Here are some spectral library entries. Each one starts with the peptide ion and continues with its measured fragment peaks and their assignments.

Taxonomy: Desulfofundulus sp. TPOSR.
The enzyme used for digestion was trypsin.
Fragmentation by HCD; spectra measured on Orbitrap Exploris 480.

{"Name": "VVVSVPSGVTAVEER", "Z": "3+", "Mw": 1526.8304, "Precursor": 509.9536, "msms": [[100.894,8],[110.073,13],[120.081,17],[129.104,16],[136.076,10],[143.119,9],[145.098,17,"TA-CO internal"],[149.820,9],[171.150,71,"a2"],[173.093,14,"TA internal"],[175.119,19,"y1"],[199.145,60,"b2"],[199.181,18],[261.820,8],[268.167,14],[298.212,13,"b3"],[304.165,23,"y2"],[313.188,11],[341.185,21,"VPSG internal"],[367.234,32,"b4-H2O"],[385.249,14,"b4"],[424.225,9],[433.207,39,"y3"],[440.251,8],[466.305,22,"b5-H2O"],[484.310,8,"b5"],[513.769,17,"y10-H2O++"],[522.770,25,"y10++"],[523.278,16],[532.274,77,"y4"],[603.314,64,"y5"],[608.345,8],[665.801,8],[700.881,10],[704.359,100,"y6"],[707.408,15,"b8-H2O"],[776.860,8],[860.460,14,"y8"],[947.482,26,"y9"],[1044.534,25,"y10"]]}
Certainty: firm